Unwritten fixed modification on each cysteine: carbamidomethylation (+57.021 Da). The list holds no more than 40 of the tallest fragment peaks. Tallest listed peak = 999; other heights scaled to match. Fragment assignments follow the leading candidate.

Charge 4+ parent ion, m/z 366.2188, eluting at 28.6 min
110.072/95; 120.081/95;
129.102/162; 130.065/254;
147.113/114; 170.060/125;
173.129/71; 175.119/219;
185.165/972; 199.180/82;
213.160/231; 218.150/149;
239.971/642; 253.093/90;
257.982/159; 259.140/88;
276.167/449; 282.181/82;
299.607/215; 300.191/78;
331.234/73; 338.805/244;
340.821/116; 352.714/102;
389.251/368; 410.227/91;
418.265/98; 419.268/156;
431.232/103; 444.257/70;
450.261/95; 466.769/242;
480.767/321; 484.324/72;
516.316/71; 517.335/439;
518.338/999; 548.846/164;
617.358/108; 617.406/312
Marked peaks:
110.072  H immonium
175.119  y1
259.140  y2-NH3
276.167  y2
389.251  y3
419.268  y7-NH3^2+
431.232  b7^2+
450.261  y11^3+
480.767  b8^2+
484.324  y8^2+
548.846  y9^2+
Call: LDHELRPVIITR, almost certain
Mods: none; Chemical formula: C65H112N20O18; Error: -0.2 ppm; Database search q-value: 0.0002; Taxon: Mycobacterium tuberculosis; Measured neutral mass: 1460.846 Da; Order not shown by the fragments: D2-H3, L5-P7

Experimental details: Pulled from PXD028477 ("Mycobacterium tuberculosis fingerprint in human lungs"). Organisms in this study: Homo sapiens and Mycobacterium tuberculosis H37Rv. Sample conditions: material: exhaled breath condensate; extract: total protein, trypsin digest. The protease here was trypsin. Instrument for these spectra: Q Exactive HF-X.